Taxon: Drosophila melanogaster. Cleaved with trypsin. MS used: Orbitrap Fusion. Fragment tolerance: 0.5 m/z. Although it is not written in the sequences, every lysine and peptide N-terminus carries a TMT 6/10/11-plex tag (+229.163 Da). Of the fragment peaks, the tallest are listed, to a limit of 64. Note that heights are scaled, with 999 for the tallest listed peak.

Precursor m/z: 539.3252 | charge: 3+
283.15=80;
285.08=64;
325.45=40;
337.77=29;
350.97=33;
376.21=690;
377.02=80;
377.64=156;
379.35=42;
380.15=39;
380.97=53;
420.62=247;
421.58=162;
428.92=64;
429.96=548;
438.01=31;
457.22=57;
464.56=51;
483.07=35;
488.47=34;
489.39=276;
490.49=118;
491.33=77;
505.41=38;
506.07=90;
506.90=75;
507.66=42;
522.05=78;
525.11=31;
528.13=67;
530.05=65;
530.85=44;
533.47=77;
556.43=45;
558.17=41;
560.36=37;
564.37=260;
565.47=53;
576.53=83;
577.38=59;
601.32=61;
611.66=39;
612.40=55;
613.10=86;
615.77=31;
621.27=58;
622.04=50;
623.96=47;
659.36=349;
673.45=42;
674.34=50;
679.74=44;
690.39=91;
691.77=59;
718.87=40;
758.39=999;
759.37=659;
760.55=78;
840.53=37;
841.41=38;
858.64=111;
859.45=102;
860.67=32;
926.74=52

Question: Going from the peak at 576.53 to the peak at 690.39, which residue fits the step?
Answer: Observed difference: 113.86. Matching residue: asparagine (N). Residue mass: 114.04.

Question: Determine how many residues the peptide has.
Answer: Residue count: 11.

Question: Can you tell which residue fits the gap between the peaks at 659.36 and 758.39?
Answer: The separation is 99.03, consistent with valine (V) at residue mass 99.07.

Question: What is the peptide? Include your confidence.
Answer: NFPAVPANSLK
Probability correct: 99%

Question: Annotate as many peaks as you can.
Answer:
y1+: 376.21
y1+ M+1: 377.02
y6++: 429.96
y2+: 489.39
y2+ M+1: 490.49
y8-H2O++: 506.07
a3+: 560.36
b9++: 564.37
y3+: 576.53
b4+: 659.36
y4+: 690.39
b5+: 758.39
y6+: 858.64